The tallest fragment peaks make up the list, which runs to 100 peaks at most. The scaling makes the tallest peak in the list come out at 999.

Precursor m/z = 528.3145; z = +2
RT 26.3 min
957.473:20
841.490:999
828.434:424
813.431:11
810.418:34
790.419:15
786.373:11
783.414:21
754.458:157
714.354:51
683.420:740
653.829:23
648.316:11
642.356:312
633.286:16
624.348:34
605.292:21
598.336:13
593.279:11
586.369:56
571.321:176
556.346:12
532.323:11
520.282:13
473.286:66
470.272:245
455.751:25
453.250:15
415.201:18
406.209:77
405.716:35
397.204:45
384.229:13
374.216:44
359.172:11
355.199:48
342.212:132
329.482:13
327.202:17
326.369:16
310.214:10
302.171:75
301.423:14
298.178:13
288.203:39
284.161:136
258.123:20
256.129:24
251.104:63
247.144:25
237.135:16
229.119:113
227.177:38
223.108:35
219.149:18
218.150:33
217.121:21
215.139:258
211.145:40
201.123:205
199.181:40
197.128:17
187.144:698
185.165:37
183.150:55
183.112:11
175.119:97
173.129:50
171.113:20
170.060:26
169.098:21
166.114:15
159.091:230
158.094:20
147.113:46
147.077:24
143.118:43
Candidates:
#1 TLSAPLVAQR | firm
Formula: C46H82N14O14
Calculated monoisotopic mass: 1054.6135 Da
Precursor mass error: +0.9 ppm
Bonds covered: 7 of 9
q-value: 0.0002
Order taken from the database: T1-L2, A8-Q9
Fragment annotation:
ion	m/z
y1	175.119
y3	374.216
y4	473.286
y5	586.369
y6	683.420
y6²⁺	342.212
y7	754.458
y8	841.490
b2	215.139
b3	302.171
y1-NH3	158.094
b2-H2O	197.128
b3-H2O	284.161
b4-H2O	355.199
a2	187.144
int. VA-CO	143.118
int. AP	169.098
int. VA	171.113
int. LS-CO	173.129
int. LS-H2O	183.112
int. PL-CO	183.150
int. LS	201.123
int. PL	211.145
int. SAP	256.129
int. PLV	310.214
Apparently also in the isolation window: VEWATPRPT (2+, m/z 528.78): b2 229.119, b3 415.201, y4 470.272, y5 571.321, y6 642.356, y7 828.434, y8 957.473

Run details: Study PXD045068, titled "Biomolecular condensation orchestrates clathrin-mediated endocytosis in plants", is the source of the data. Species of origin: Arabidopsis thaliana. Sample details: strain: PSB-D; material: cell suspension culture. Proteolysis was carried out with trypsin. Instrument = Q Exactive.